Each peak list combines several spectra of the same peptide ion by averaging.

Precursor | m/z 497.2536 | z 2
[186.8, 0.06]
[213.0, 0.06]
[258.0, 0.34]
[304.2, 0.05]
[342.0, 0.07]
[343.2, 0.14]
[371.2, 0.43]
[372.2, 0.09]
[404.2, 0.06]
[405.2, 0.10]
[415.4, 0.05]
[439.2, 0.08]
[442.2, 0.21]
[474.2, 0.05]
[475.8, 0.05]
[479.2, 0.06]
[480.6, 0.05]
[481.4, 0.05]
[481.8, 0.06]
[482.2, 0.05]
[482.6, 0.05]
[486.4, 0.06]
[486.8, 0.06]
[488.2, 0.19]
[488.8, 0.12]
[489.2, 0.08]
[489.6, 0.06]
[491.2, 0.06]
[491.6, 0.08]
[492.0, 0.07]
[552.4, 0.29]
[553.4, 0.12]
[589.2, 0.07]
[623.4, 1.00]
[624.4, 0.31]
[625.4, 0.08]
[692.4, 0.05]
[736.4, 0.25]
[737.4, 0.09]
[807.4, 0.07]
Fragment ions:
304.2: y2 +ER
405.2: y3 +T
552.4: y4 +F
623.4: y5 +A
736.4: y6 +I
807.4: y7 +A
404.2: y7(2+)
258.0: b3 +DAA
371.2: b4 +I
442.2: b5 +A
589.2: b6 +F
343.2: a4
488.2: parent-18(2+)
372.2: b4 isotope
553.4: y4 isotope
624.4: y5 isotope
737.4: y6 isotope
Sequence: DAAIAFTER (0.99)
PTMs: none
Chemical formula: C43H68N12O15
Theoretical neutral mass: 992.4927 Da

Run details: Derived from Danio rerio. Fragmentation used: CID. MS2 resolution: low (0.5 m/z tolerance).